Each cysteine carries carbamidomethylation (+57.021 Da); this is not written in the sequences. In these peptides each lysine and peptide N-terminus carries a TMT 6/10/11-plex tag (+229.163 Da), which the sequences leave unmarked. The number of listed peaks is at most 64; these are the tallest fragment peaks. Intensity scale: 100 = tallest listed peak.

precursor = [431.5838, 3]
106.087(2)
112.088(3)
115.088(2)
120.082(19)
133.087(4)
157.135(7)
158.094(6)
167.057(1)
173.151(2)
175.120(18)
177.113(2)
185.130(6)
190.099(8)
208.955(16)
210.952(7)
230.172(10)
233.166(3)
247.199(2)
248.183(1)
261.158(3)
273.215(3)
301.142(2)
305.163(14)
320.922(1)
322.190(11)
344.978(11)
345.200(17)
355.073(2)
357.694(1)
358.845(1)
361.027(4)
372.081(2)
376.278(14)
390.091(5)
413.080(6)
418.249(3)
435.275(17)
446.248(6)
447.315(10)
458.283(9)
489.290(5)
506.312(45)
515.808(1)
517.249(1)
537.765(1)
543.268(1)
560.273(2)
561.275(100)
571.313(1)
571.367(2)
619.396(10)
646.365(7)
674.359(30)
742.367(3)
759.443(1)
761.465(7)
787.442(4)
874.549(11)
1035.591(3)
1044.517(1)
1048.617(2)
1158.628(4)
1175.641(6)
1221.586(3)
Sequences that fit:
- DTDLLALFR	99%
Mods: only the fixed ones
Theoretical neutral mass: 1291.7339 Da
Cleavages seen: 8 of 8
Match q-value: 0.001
Neutral mass: 1291.730 Da
Residues whose order the peaks leave open: none
Annotated peaks:
  112.088 imm R-NH3
  120.082 imm F
  157.135 int. LA-CO
  158.094 y1-NH3
  175.120 y1
  185.130 int. LA
  230.172 cleaved tag
  305.163 y2-NH3
  322.190 y2
  345.200 b1
  418.249 a2
  435.275 y3
  446.248 b2
  489.290 y4-NH3
  506.312 y4
  543.268 b3-H2O
  561.275 b3
  619.396 y5
  646.365 a4
  674.359 b4
  787.442 b5

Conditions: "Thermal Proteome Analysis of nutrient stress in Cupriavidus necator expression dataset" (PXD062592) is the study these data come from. This one is from Cupriavidus necator H16. Sample details: strain: H16; material: cells. The proteins were cleaved with trypsin. MS/MS acquired on Q Exactive. Fragment peaks have been charge-reduced to 1+ wherever their charge could be determined.